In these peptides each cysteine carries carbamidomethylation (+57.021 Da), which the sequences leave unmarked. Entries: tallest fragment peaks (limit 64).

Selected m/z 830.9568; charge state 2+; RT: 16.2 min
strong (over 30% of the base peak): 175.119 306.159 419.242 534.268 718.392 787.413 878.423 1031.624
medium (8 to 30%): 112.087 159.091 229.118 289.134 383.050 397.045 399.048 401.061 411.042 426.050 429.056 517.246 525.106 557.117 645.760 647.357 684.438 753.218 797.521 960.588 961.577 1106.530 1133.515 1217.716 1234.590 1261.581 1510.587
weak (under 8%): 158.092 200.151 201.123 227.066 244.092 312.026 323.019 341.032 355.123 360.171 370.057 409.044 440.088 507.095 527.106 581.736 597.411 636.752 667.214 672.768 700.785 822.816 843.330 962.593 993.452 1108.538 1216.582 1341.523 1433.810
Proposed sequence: VESGAWAYLSPLVLR
Assignment confidence: firm, 99%
Molecular formula: C78H121N19O21
Mass error: +0.4 ppm
Intensity explained: 32%
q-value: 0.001
Residues whose order the peaks leave open: V1-E2, S3-A5, P11-L14
Marked peaks: 175.119 [y1] | 534.268 [int WAYL] | 1031.624 [y9] | 1217.716 [y10] | 960.588 [y8] | 797.521 [y7] | 684.438 [y6] | 229.118 [b2] | 159.091 [immonium W] | 112.087 [immonium R-NH3] | 597.411 [y5] | 201.123 [a2] | 158.092 [y1-NH3]

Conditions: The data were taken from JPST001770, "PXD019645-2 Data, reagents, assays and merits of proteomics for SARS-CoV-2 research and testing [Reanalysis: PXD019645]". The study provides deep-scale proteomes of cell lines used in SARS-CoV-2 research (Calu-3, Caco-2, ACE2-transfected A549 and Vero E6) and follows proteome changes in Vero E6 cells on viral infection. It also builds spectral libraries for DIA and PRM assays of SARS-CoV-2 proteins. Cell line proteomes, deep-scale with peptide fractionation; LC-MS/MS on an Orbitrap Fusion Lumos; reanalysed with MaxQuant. Protease for the digest: trypsin. Mass spectrometer: Orbitrap Fusion Lumos.